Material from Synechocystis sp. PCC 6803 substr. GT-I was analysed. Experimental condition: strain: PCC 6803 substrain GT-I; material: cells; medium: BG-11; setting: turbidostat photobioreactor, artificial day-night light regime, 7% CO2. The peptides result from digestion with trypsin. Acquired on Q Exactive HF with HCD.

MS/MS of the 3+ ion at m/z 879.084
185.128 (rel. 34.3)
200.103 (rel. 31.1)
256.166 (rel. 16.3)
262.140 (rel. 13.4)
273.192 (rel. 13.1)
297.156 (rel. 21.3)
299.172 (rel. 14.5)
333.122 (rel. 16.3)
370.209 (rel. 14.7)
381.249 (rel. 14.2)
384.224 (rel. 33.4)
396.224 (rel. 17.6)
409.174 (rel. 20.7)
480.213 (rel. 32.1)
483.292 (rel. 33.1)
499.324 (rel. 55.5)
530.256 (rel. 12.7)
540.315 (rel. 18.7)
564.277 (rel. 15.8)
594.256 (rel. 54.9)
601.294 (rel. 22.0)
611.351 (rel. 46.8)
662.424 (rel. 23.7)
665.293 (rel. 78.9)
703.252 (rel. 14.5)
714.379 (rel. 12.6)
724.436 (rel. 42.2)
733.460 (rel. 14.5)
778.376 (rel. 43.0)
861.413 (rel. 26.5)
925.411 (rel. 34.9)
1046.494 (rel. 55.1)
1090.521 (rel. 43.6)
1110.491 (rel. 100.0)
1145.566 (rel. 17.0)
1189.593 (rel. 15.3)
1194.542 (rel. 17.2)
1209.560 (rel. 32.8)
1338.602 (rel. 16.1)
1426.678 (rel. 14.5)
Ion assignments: [(262.140, "y_2"), (409.174, "y_3"), (480.213, "y_4"), (594.256, "y_5"), (665.293, "y_6"), (778.376, "y_7"), (925.411, "y_8"), (1110.491, "y_10"), (1209.560, "y_11"), (1338.602, "y_12"), (185.128, "b_2"), (256.166, "b_3"), (384.224, "b_4"), (483.292, "b_5"), (540.315, "b_6"), (611.351, "b_7"), (724.436, "b_8"), (1426.678, "b_15"), (530.256, "y_5-CH4SO"), (601.294, "y_6-CH4SO"), (714.379, "y_7-CH4SO"), (861.413, "y_8-CH4SO"), (1046.494, "y_10-CH4SO"), (1145.566, "y_11-CH4SO"), (200.103, "AQ internal"), (299.172, "AQV internal"), (333.122, "GQM[Oxidation] internal"), (370.209, "IANA internal")]
Ranked matches:
1. AIAQVGAISAGNDEEVGQM[Oxidation]IANAM[Oxidation]DK, almost certain
Molecular formula: C107H179N31O42S2
Explained intensity: 77%
Bond coverage: 17 of 25
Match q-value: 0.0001
Residues the ladder does not order: A1-I2, S9-E14, G17-Q18, D25-K26